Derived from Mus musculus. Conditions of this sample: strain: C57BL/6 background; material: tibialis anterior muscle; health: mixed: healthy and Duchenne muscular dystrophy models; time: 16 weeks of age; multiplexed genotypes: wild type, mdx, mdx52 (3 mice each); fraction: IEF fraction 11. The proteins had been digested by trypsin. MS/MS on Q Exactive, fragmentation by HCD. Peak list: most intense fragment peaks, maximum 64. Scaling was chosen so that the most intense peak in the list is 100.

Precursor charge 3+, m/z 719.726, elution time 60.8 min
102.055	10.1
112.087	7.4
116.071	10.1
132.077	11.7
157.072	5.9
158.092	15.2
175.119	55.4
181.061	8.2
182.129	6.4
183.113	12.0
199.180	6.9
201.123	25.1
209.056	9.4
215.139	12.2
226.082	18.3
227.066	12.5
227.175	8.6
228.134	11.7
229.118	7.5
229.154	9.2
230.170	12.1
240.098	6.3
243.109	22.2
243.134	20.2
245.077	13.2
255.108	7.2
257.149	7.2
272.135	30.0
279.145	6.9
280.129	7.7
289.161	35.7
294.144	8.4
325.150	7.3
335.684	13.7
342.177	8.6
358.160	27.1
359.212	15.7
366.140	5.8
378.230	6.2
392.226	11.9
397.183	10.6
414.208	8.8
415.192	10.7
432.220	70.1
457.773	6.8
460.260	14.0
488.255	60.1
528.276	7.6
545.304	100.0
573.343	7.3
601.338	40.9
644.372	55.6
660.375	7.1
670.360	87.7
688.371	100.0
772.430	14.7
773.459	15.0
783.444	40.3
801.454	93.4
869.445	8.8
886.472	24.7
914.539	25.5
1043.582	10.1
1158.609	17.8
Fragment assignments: {"y1": 175.12, "y2": 289.16, "y3": 432.22, "y4": 545.30, "y5": 644.37, "y6": 772.43, "y7": 886.47, "b1": 359.21, "b2": 488.26, "b3": 601.34, "b4": 688.37, "b5": 801.45, "b6": 914.54, "b7": 1043.58, "b8": 1158.61, "y1-NH3": 158.09, "y2-NH3": 272.14, "y3-H2O": 414.21, "y3-NH3": 415.19, "y4-NH3": 528.28, "y7-NH3": 869.45, "b4-H2O": 670.36, "b5-H2O": 783.44, "a2": 460.26, "a3": 573.34, "a4": 660.38, "a5": 773.46, "internal IS-H2O": 183.11, "internal LL-CO": 199.18, "internal IS": 201.12, "internal EI-CO": 215.14, "internal ED-H2O": 227.07, "internal LL": 227.18, "internal LN": 228.13, "internal DL": 229.12, "internal IE[+14.0157]-CO": 229.15, "internal NQ": 243.11, "internal EI": 243.13, "internal ED": 245.08, "internal IE[+14.0157]": 257.15, "internal NQV": 342.18, "internal LED": 358.16, "imm(E)": 102.06, "imm(R-NH3)": 112.09, "cleaved tag": 230.17}
Proposed sequence: [+229.1629]-EEISLLEDLNQVIE[+14.0157]NR (0.90)
PTMs: a TMT 6/10/11-plex tag on the N-terminus and methylation on E14; Chemical formula: C90[13C]4H158N23[15N]O33; Monoisotopic mass: 2156.1528 Da; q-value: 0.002; Source protein: Sarcalumenin (Srl, Q7TQ48); Protein positions: 309-324; Neutral mass: 2156.156 Da; Order taken from the database: none